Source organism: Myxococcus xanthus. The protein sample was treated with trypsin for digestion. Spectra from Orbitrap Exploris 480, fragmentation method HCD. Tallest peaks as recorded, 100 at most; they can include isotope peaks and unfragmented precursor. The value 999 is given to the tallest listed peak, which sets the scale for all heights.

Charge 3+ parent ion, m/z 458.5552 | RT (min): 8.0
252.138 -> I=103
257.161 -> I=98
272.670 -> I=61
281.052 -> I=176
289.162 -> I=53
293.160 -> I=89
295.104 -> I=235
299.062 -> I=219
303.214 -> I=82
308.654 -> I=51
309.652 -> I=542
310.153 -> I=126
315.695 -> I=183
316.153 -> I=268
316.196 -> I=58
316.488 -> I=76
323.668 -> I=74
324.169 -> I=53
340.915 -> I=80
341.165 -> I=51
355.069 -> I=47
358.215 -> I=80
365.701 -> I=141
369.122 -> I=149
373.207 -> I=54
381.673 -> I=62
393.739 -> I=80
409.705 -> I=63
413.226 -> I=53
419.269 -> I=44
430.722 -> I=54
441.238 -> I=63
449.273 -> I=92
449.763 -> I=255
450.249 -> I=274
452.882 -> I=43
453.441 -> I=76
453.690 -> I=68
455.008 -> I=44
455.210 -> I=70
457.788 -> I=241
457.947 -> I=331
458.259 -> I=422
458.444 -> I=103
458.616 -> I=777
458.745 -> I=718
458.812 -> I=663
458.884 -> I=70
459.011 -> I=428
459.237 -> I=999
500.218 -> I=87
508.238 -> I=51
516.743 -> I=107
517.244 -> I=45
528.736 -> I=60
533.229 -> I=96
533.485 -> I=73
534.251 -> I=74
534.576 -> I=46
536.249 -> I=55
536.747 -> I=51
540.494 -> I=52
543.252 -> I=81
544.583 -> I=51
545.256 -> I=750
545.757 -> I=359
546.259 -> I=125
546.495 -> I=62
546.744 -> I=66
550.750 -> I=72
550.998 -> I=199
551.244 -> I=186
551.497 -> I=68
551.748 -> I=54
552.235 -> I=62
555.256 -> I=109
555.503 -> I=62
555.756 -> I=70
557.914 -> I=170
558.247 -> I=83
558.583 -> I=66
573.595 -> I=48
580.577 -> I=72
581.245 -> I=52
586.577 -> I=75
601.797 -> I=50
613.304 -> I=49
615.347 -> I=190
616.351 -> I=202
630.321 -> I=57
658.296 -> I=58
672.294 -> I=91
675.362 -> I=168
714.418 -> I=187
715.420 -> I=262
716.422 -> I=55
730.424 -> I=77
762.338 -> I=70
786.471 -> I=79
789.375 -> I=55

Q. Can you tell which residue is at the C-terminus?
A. Arginine (R).

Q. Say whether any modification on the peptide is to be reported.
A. No modification to report.

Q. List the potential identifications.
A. {"GGGLGGDDDKRGGGR": "99%"}

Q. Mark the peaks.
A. y3 289.162 | y6++ 315.695 | y6++ 13C 316.196 | y7++ 373.207 | y8++ 430.722 | precursor-NH3+++ 452.882 | y10++ 516.743 | y10++ 13C 517.244 | b12-H2O++ 534.251 | y11-H2O++ 536.249 | y11-H2O++ 13C 536.747 | b12++ 543.252 | y11++ 545.256 | y11++ 13C 545.757 | y11++ 13C2 546.259 | y12++ 601.797

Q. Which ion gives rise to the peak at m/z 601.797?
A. At m/z 601.797: y12++, corresponding to the last 12 residues (LGGDDDKRGGGR), charge 2+.

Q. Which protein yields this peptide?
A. Small ribosomal subunit protein bS18 (rpsR, Q1D290), residues 45 to 59.

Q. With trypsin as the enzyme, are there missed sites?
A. Yes: after K10 and R11 (2 in all).